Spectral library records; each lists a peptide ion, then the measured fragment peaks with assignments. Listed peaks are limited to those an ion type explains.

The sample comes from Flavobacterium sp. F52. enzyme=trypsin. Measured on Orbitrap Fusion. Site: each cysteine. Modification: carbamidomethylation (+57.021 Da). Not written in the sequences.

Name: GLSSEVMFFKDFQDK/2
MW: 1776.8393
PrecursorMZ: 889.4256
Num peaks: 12
474.221 58 b5
537.262 40 y4
555.270 38 b6-H2O
573.289 75 b6
652.821 39 y10 2+
760.856 54 y12 2+
804.369 83 y13 2+
804.874 100 y13 2+ 13C
807.367 32 b14-H2O 2+
927.462 54 y7
1074.525 42 y8
1205.571 33 y9
Match probability: 99%